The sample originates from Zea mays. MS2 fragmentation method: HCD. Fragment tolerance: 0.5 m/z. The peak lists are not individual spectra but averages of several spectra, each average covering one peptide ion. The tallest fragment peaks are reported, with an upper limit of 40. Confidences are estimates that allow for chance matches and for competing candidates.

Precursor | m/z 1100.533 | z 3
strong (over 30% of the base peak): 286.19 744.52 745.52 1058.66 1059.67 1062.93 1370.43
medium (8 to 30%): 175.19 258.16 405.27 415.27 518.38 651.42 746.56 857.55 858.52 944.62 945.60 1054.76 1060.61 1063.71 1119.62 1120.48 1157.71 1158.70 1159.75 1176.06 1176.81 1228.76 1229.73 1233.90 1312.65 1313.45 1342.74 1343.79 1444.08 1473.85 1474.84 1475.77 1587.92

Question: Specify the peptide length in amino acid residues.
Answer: Residue count: 30.

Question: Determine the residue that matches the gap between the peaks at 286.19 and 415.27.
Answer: A difference of 129.08 is observed; it matches glutamate (E), residue mass 129.04.

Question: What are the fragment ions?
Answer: y1 +R = 175.19, y3 +TE = 405.27, y4 +L = 518.38, y6 +PE = 744.52, y7 +L = 857.55, y8 +S = 944.62, y9 +N = 1058.66, y10 +V = 1157.71, y11 +A = 1228.76, y12 +N = 1342.74, y13 +M = 1473.85, y19(2+) = 1062.93, y21(2+) +LI = 1176.06, y24(2+) +GTD = 1312.65, b3 +DGI = 286.19, b4 +E = 415.27, a3 = 258.16, y6 13C = 745.52, y8 13C = 945.60, y9 13C = 1059.67, y10 13C = 1158.70, y11 13C = 1229.73, y12 13C = 1343.79, y13 13C = 1474.84

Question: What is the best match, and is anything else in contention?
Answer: DGIEFDGTDLIGNTQHLMNAVNSLPELTER
Assignment confidence: confident, 99%

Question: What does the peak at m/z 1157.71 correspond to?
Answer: That peak, m/z 1157.71, is y10: the last 10 residues (VNSLPELTER), charge 1+.

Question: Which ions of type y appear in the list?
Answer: y1, y3, y4, y6, y7, y8, y9, y10, y11, y12, y13, y19, y21 and y24.